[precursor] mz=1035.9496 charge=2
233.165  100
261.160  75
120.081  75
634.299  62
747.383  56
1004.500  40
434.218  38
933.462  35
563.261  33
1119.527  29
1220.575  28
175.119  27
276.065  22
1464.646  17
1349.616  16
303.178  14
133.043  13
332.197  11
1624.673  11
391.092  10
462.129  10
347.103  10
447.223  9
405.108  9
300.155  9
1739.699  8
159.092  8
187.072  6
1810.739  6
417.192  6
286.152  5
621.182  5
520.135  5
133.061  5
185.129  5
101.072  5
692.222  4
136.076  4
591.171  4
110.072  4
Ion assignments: y1 175.119; y2 303.178; y3 434.218; y4 563.261; y5 634.299; y6 747.383; y7 933.462; y8 1004.500; y9 1119.527; y10 1220.575; y11 1349.616; y12 1464.646; y13 1624.673; y14 1739.699; y15 1810.739; b2 261.160; b3 332.197; b4 447.223; y2-NH3 286.152; y3-NH3 417.192; a2 233.165; internal LA 185.129; internal AD 187.072; internal DC(cam) 276.065; internal LAD 300.155; internal ADC(cam) 347.103; internal DC(cam)D 391.092; internal C(cam)DE 405.108; internal ADC(cam)D 462.129; internal DC(cam)DE 520.135; immonium Q 101.072; immonium F 120.081; immonium C(cam) 133.043; immonium W 159.092
Candidate peptides:
  FLADC(cam)DETDAWLAEMQR [almost certain]
Mods: carbamidomethylation on C5
Precursor mass error: +1.1 ppm
Neutral mass: 2069.885 Da
Order not fixed by the main ion series: F1-L2

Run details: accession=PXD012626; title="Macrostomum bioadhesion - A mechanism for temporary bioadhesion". The analysed material came from Macrostomum lignano. Experimental condition: strain: DV1; material: tail tissue; extract: deglycosylated. Digest: trypsin. Which instrument and fragmentation? Q Exactive and HCD.